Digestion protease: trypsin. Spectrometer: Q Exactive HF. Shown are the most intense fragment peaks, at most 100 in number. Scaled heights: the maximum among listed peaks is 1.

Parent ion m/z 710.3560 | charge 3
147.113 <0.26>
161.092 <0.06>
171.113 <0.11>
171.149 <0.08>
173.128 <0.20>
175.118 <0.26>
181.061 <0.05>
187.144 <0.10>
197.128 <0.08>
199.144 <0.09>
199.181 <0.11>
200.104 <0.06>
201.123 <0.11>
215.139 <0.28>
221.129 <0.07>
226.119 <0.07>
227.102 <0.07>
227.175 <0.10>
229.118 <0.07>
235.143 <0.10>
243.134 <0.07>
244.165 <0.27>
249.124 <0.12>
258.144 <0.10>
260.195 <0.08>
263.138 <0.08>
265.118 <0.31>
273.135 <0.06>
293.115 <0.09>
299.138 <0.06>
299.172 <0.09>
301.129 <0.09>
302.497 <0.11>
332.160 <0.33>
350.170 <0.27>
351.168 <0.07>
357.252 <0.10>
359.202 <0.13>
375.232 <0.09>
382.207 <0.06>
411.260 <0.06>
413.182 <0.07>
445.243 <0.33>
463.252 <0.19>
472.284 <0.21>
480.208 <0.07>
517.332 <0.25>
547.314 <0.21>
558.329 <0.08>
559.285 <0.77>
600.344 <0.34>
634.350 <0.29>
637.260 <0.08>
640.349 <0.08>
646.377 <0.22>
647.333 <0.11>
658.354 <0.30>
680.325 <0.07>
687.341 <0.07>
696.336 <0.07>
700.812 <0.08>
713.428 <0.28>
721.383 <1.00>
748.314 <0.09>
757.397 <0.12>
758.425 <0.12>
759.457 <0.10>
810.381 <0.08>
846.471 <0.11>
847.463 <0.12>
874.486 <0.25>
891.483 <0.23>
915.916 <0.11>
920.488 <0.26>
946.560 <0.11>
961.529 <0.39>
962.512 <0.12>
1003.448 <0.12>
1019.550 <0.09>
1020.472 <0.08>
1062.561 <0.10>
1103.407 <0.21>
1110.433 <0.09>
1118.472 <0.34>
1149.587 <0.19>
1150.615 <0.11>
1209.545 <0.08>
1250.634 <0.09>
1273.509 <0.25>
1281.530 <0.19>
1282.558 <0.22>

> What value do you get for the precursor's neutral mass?
The value is 2128.046 Da, the product of (m/z − 1.00728) and 3.

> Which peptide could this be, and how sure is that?
- YEDGTLSLTSTSDLQ(+0.98)SGIIK (99%)

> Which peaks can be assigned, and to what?
147.113 -> y1 +K; 260.195 -> y2 +I; 187.144 -> y3++ +I; 517.332 -> y5 +SG; 646.377 -> y6 +Q(+0.98); 759.457 -> y7 +L; 874.486 -> y8 +D; 961.529 -> y9 +S; 1062.561 -> y10 +T; 1149.587 -> y11 +S; 1250.634 -> y12 +T; 293.115 -> b2 +YE; 748.314 -> b7-H2O; 265.118 -> a2

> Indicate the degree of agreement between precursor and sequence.
Error in ppm: +1.8 (calculated m/z 710.3547).

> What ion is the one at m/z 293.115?
Peak m/z 293.115 -> b2: the first 2 residues (YE), charge 1+.

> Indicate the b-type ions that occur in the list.
b2.

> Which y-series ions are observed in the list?
y1, y2, y3, y5, y6, y7, y8, y9, y10, y11 and y12.